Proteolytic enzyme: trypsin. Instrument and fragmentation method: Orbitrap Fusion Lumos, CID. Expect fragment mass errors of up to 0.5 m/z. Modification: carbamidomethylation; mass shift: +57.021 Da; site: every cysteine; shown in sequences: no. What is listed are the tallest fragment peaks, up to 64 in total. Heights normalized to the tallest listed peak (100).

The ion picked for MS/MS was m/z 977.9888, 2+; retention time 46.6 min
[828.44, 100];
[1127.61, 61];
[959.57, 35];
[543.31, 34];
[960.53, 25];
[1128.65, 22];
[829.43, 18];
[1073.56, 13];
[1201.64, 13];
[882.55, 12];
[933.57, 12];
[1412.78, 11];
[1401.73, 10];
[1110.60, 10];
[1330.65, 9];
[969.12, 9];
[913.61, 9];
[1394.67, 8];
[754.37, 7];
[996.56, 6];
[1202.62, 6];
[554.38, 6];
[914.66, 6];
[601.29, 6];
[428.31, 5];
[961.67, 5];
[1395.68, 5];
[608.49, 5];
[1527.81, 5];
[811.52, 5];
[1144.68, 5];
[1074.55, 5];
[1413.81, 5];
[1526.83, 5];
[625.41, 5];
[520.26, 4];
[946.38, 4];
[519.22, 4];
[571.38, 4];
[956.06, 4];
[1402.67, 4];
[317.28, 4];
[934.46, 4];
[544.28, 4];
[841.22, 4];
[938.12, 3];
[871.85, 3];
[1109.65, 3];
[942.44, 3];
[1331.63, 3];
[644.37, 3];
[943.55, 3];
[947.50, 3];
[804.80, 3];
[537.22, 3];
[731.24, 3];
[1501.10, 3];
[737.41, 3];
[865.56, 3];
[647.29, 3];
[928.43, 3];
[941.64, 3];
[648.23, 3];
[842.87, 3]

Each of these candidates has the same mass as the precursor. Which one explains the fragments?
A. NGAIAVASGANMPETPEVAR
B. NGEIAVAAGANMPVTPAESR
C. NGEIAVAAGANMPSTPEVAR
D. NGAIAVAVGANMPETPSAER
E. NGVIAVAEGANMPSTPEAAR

Choice E, NGVIAVAEGANMPSTPEAAR. Matched b and y ions per candidate: 1 for A, 0 for B, 1 for C, 3 for D and 23 for E.

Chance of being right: 99%
What each peak is:
- y3+, 317.28
- y4-H2O+, 428.31
- y5+, 543.31
- y5+ iso1, 544.28
- b6+, 554.38
- y12++, 601.29
- b7-NH3+, 608.49
- b7+, 625.41
- y6+, 644.37
- b8-NH3+, 737.41
- b8+, 754.37
- b9+, 811.52
- y8+, 828.44
- y8+ iso1, 829.43
- b10-NH3+, 865.56
- b10+, 882.55
- y9-NH3+, 942.44
- y9+, 959.57
- y9+ iso1, 960.53
- p-H2O++, 969.12
- b11+, 996.56
- y10+, 1073.56
- y10+ iso1, 1074.55
- b12-H2O+, 1109.65
- b12-NH3+, 1110.60
- b12+, 1127.61
- b12+ iso1, 1128.65
- y11+, 1144.68
- y12+, 1201.64
- y12+ iso1, 1202.62
- y13+, 1330.65
- y13+ iso1, 1331.63
- b15-H2O+, 1394.67
- y14+, 1401.73
- y14+ iso1, 1402.67
- b15+, 1412.78
- b15+ iso1, 1413.81